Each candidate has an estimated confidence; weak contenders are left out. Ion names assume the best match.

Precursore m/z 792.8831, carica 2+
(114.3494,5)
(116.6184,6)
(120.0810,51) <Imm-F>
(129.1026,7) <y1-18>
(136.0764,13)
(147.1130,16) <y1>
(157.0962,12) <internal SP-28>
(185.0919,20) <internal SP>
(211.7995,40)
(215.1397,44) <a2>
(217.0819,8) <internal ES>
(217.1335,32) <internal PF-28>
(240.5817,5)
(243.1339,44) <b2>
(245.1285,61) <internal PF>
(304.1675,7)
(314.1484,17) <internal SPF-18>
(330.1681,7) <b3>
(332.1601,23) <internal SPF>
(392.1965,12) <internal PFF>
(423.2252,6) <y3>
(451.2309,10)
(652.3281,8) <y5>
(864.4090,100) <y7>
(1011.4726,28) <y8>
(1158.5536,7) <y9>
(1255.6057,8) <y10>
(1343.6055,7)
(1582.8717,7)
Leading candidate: IESPFFPDTQFEK
P(correct): 99%
Modifications: none; Calculated mass: 1583.7508 Da; Precursor error: +0.6 ppm; Matched intensity: 84%; Source protein: DNA translocase SftA (sftA, C0SP86); Protein's organism: Bacillus subtilis; Order not fixed by the main ion series: I1-E2, P7-D8, T9-Q10, F11-E12

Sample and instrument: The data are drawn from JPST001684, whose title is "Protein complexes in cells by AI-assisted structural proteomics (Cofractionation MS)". The specimen is from Bacillus subtilis subsp. subtilis str. 168. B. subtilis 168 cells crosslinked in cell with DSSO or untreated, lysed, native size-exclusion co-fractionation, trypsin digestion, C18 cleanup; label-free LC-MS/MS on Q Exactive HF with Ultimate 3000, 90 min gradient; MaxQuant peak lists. Conditions of this sample: strain: 168. Proteins were digested with trypsin.